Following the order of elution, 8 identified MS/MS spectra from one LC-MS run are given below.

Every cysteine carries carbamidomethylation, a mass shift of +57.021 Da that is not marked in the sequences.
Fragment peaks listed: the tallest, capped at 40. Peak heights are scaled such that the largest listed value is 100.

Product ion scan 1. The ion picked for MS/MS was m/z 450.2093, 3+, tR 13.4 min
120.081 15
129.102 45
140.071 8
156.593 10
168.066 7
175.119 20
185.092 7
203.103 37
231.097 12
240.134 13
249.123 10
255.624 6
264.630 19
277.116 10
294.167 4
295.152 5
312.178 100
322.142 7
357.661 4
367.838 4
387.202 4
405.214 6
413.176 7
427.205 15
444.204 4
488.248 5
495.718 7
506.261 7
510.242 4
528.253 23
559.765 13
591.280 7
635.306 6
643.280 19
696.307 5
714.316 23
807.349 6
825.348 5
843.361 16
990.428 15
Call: TEKFEADTDHR [99%]
Modified residues: none; Intensity explained: 82%
Ions assigned: {"175.119": "y1 +R", "312.178": "y2 +H", "156.593": "y2^2", "427.205": "y3 +D", "528.253": "y4 +T", "264.630": "y4^2", "643.280": "y5 +D", "322.142": "y5^2", "714.316": "y6 +A", "357.661": "y6^2", "843.361": "y7 +E", "990.428": "y8 +F", "495.718": "y8^2", "559.765": "y9^2 +K", "231.097": "b2 +TE", "506.261": "b4 +KF", "635.306": "b5 +E", "294.167": "y2-H2O", "295.152": "y2-NH3", "510.242": "y4-H2O", "255.624": "y4-H2O^2", "696.307": "y6-H2O", "825.348": "y7-H2O", "413.176": "y7-H2O^2", "488.248": "b4-H2O", "203.103": "a2", "444.204": "precursor-H2O^3", "249.123": "internal FE-CO", "277.116": "internal FE", "387.202": "internal EKF-H2O", "405.214": "internal EKF", "120.081": "imm. F"}

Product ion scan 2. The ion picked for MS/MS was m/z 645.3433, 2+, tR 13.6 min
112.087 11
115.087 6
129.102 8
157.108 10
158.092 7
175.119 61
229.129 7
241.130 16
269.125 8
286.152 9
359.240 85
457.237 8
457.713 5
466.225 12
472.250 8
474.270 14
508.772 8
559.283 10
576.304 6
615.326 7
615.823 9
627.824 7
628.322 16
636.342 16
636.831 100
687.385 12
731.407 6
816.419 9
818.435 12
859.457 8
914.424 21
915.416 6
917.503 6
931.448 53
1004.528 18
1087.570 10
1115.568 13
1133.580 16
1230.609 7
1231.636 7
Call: RESVSKEDLAR [99%]
Modified residues: none; Intensity explained: 83%
Ions assigned: {"175.119": "y1 +R", "359.240": "y3 +LA", "474.270": "y4 +D", "731.407": "y6 +KE", "818.435": "y7 +S", "917.503": "y8 +V", "1004.528": "y9 +S", "1133.580": "y10 +E", "286.152": "b2 +RE", "472.250": "b4 +SV", "559.283": "b5 +S", "687.385": "b6 +K", "816.419": "b7 +E", "931.448": "b8 +D", "466.225": "b8^2", "1115.568": "b10 +LA", "157.108": "y1-H2O", "158.092": "y1-NH3", "229.129": "y2-NH3", "457.237": "y4-NH3", "269.125": "b2-NH3", "914.424": "b8-NH3", "457.713": "b8-NH3^2", "1087.570": "a10", "636.342": "precursor-H2O^2", "636.831": "precursor-NH3^2", "112.087": "imm. R-NH3"}

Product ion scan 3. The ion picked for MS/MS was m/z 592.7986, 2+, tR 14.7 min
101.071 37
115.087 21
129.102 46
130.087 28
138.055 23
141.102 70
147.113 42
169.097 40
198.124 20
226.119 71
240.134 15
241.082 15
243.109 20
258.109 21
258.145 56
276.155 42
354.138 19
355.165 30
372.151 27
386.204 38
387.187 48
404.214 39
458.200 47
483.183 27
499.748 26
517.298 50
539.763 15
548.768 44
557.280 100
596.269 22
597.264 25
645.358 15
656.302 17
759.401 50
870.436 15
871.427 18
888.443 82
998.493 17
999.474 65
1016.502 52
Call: APQENQLQEK [99%]
Modified residues: none; Intensity explained: 83%
Ions assigned: {"147.113": "y1 +K", "276.155": "y2 +E", "404.214": "y3 +Q", "517.298": "y4 +L", "645.358": "y5 +Q", "759.401": "y6 +N", "888.443": "y7 +E", "1016.502": "y8 +Q", "557.280": "y9^2 +P", "169.097": "b2 +AP", "129.102": "y1-H2O", "130.087": "y1-NH3", "258.145": "y2-H2O", "386.204": "y3-H2O", "387.187": "y3-NH3", "870.436": "y7-H2O", "998.493": "y8-H2O", "999.474": "y8-NH3", "499.748": "y8-H2O^2", "548.768": "y9-NH3^2", "141.102": "a2", "198.124": "internal PQ-CO", "226.119": "internal PQ", "243.109": "internal NQ", "258.109": "internal QE", "354.138": "internal QEN-H2O", "372.151": "internal QEN", "597.264": "internal PQENQ", "101.071": "imm. Q"}

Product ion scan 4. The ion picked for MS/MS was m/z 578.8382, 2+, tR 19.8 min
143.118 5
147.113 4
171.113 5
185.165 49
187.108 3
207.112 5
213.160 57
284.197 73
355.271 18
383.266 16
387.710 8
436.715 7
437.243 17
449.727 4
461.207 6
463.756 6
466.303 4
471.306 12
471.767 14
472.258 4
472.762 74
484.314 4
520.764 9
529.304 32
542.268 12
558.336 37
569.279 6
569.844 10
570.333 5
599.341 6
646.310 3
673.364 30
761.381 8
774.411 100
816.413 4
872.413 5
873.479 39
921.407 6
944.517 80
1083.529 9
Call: VLAVTDSPARK [99%]
Modified residues: none; Intensity explained: 85%
Ions assigned: {"147.113": "y1 +K", "471.306": "y4 +PAR", "558.336": "y5 +S", "673.364": "y6 +D", "774.411": "y7 +T", "387.710": "y7^2", "873.479": "y8 +V", "437.243": "y8^2", "944.517": "y9 +A", "472.762": "y9^2", "529.304": "y10^2 +L", "213.160": "b2 +VL", "284.197": "b3 +A", "383.266": "b4 +V", "484.314": "b5 +T", "599.341": "b6 +D", "463.756": "y9-H2O^2", "466.303": "b5-H2O", "185.165": "a2", "355.271": "a4", "143.118": "internal AV-CO", "171.113": "internal AV"}

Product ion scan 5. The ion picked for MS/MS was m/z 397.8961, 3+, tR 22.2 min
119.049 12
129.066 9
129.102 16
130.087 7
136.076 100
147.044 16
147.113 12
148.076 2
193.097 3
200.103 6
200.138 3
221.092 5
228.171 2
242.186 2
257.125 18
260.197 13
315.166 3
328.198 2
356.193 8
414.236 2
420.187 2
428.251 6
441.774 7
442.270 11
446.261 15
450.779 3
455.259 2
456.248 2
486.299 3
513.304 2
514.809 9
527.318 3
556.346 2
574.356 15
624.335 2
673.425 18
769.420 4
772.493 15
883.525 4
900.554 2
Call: YGAQVVKGELK [99%]
Modified residues: none; Intensity explained: 87%
Ions assigned: {"147.113": "y1 +K", "260.197": "y2 +L", "446.261": "y4 +GE", "574.356": "y5 +K", "673.425": "y6 +V", "772.493": "y7 +V", "900.554": "y8 +Q", "450.779": "y8^2", "486.299": "y9^2 +A", "514.809": "y10^2 +G", "221.092": "b2 +YG", "420.187": "b4 +AQ", "129.102": "y1-H2O", "130.087": "y1-NH3", "242.186": "y2-H2O", "428.251": "y4-H2O", "556.346": "y5-H2O", "883.525": "y8-NH3", "441.774": "y8-H2O^2", "442.270": "y8-NH3^2", "193.097": "a2", "129.066": "internal GA", "200.103": "internal AQ", "228.171": "internal VK", "257.125": "internal GAQ", "315.166": "internal KGE", "356.193": "internal GAQV", "414.236": "internal VKGE", "136.076": "imm. Y"}

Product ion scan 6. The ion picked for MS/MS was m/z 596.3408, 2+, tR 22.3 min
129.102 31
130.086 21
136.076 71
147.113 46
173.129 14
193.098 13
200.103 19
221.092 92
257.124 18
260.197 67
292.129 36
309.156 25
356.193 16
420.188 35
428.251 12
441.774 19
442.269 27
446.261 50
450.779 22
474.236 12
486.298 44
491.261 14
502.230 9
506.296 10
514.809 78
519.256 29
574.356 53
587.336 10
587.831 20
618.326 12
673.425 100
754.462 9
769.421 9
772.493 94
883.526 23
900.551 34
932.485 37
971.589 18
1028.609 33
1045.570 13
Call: YGAQVVKGELK [99%]
Modified residues: none; Intensity explained: 95%
Ions assigned: {"147.113": "y1 +K", "260.197": "y2 +L", "446.261": "y4 +GE", "574.356": "y5 +K", "673.425": "y6 +V", "772.493": "y7 +V", "900.551": "y8 +Q", "450.779": "y8^2", "971.589": "y9 +A", "486.298": "y9^2", "1028.609": "y10 +G", "514.809": "y10^2", "221.092": "b2 +YG", "292.129": "b3 +A", "420.188": "b4 +Q", "519.256": "b5 +V", "618.326": "b6 +V", "932.485": "b9 +KGE", "1045.570": "b10 +L", "129.102": "y1-H2O", "130.086": "y1-NH3", "428.251": "y4-H2O", "883.526": "y8-NH3", "441.774": "y8-H2O^2", "442.269": "y8-NH3^2", "506.296": "y10-NH3^2", "502.230": "b5-NH3", "193.098": "a2", "491.261": "a5", "587.336": "precursor-H2O^2", "587.831": "precursor-NH3^2", "200.103": "internal AQ", "257.124": "internal GAQ", "356.193": "internal GAQV", "136.076": "imm. Y"}

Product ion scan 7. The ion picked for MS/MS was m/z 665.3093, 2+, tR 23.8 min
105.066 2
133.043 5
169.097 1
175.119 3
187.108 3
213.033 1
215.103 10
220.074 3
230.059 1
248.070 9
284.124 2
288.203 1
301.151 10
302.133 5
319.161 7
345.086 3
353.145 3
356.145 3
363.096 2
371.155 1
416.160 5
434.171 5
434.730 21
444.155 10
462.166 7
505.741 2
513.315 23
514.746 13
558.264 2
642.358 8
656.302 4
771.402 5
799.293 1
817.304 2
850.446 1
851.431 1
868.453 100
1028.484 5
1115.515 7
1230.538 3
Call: VDSCPEEPQLR [99%]
Modified residues: only the fixed ones; Intensity explained: 90%
Ions assigned: {"175.119": "y1 +R", "288.203": "y2 +L", "513.315": "y4 +PQ", "642.358": "y5 +E", "771.402": "y6 +E", "868.453": "y7 +P", "434.730": "y7^2", "1028.484": "y8 +C", "514.746": "y8^2", "1115.515": "y9 +S", "558.264": "y9^2", "1230.538": "y10 +D", "215.103": "b2 +VD", "302.133": "b3 +S", "462.166": "b4 +C", "817.304": "b7 +PEE", "850.446": "y7-H2O", "851.431": "y7-NH3", "505.741": "y8-H2O^2", "284.124": "b3-H2O", "444.155": "b4-H2O", "799.293": "b7-H2O", "187.108": "a2", "434.171": "a4", "656.302": "precursor-H2O^2", "220.074": "internal SC-CO", "230.059": "internal SC-H2O", "248.070": "internal SC", "345.086": "internal DSC-H2O", "356.145": "internal PEE", "363.096": "internal DSC", "133.043": "imm. C(cam)"}

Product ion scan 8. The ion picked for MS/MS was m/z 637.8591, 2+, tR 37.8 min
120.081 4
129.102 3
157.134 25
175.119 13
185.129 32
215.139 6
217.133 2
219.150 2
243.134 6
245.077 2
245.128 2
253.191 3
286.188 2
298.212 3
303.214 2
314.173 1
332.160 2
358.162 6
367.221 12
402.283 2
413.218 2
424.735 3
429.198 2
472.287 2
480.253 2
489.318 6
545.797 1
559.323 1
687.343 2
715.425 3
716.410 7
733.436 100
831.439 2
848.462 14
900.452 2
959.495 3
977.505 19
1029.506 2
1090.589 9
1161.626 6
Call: IAIEDPFSVKR [99%]
Modified residues: none; Intensity explained: 95%
Ions assigned: {"175.119": "y1 +R", "303.214": "y2 +K", "402.283": "y3 +V", "489.318": "y4 +S", "733.436": "y6 +PF", "367.221": "y6^2", "848.462": "y7 +D", "424.735": "y7^2", "977.505": "y8 +E", "1090.589": "y9 +I", "545.797": "y9^2", "1161.626": "y10 +A", "185.129": "b2 +IA", "298.212": "b3 +I", "286.188": "y2-NH3", "472.287": "y4-NH3", "715.425": "y6-H2O", "716.410": "y6-NH3", "831.439": "y7-NH3", "959.495": "y8-H2O", "480.253": "y8-H2O^2", "157.134": "a2", "215.139": "internal IE-CO", "217.133": "internal PF-CO", "243.134": "internal IE", "245.077": "internal ED", "245.128": "internal PF", "314.173": "internal AIE", "332.160": "internal PFS", "358.162": "internal IED", "429.198": "internal AIED", "559.323": "internal PFSVK", "120.081": "imm. F"}

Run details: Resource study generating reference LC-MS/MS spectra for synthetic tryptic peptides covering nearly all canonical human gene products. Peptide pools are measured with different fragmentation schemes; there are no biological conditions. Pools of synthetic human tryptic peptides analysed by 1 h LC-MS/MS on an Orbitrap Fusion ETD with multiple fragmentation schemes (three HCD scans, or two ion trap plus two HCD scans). Experimental condition: run type: standard. The data were collected using HCD fragmentation. Material: synthetic peptides.